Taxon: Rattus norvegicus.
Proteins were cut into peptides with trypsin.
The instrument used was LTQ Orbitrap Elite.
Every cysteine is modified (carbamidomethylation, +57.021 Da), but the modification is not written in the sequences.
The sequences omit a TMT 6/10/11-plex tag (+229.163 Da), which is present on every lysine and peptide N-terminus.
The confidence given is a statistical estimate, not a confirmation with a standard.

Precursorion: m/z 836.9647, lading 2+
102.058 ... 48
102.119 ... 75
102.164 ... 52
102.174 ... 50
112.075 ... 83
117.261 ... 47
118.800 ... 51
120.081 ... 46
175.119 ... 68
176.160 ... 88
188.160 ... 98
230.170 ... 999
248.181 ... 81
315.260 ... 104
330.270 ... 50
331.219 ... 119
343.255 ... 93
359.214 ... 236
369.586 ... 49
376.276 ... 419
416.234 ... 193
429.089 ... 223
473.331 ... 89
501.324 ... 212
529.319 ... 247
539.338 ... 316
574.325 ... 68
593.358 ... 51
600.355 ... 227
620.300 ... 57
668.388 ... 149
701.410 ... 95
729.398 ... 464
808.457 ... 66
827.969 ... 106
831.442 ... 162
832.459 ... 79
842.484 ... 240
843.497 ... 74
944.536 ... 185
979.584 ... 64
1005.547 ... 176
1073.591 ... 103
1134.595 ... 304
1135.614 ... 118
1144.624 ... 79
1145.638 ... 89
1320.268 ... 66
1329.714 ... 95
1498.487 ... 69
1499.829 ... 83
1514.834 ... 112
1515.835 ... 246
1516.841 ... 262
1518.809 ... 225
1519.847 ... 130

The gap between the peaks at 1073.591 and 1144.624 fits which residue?
The interval measures 71.033 and matches alanine (A), residue mass 71.037.

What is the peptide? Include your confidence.
EGLAELYEYK
Confidence: near certain, 99%

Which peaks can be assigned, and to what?
230.170 -> cleaved tag, 331.219 -> a1+, 359.214 -> b1+, 376.276 -> y1+, 416.234 -> b2+, 501.324 -> a3+, 529.319 -> b3+, 539.338 -> y2+, 600.355 -> b4+, 668.388 -> y3+, 729.398 -> b5+, 827.969 -> precursor-H2O++, 831.442 -> y4+, 842.484 -> b6+, 944.536 -> y5+, 1005.547 -> b7+, 1073.591 -> y6+, 1134.595 -> b8+, 1144.624 -> y7+